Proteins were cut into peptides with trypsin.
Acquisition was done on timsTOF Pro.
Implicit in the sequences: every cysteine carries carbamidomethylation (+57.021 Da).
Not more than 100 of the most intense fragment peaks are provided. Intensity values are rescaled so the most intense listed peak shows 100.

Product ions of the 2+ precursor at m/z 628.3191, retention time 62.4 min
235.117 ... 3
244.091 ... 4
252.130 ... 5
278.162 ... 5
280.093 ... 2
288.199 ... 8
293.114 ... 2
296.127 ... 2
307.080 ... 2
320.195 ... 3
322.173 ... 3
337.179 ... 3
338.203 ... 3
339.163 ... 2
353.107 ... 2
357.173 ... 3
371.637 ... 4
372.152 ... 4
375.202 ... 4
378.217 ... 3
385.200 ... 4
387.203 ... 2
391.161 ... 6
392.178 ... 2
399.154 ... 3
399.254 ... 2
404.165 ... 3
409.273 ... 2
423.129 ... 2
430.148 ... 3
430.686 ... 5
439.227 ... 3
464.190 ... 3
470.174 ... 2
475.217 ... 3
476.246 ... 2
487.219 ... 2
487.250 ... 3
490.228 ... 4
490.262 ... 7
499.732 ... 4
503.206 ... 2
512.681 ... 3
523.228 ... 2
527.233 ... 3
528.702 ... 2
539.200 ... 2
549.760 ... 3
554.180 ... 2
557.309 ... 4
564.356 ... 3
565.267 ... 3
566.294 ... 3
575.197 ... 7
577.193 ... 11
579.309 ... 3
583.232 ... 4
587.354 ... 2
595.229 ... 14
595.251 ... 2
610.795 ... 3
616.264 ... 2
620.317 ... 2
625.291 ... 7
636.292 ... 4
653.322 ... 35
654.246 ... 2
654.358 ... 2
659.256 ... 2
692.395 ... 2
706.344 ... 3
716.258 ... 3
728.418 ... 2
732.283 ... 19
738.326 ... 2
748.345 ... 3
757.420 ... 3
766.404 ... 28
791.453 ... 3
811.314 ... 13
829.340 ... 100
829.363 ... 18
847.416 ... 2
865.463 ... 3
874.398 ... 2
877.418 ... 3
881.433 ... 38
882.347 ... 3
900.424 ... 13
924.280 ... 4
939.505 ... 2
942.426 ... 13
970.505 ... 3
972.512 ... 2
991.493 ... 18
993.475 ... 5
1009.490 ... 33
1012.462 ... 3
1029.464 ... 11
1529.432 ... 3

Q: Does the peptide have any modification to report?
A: No reportable modification.

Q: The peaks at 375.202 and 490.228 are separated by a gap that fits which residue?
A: gap=115.026; residue=aspartate (D); residue mass=115.027

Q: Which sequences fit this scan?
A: VFQDLYSDLR
Confidence: high, 99%

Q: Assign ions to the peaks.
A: 288.199 y2, 357.173 internal-QDL, 375.202 b3, 391.161 internal-FQD, 392.178 internal-DLY, 490.228 b4, 490.262 y4, 636.292 y5-NH3, 653.322 y5, 766.404 y6, 881.433 y7, 991.493 y8-H2O, 1009.490 y8

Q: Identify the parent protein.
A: Glypican-1 (gpc1b, A0A6P6JST1, Carassius auratus), residues 133 to 142 (shared; other genes: 8).

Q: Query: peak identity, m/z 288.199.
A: The identity of the m/z 288.199 peak is y2: the last 2 residues (LR), charge 1+.

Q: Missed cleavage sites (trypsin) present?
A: None were missed.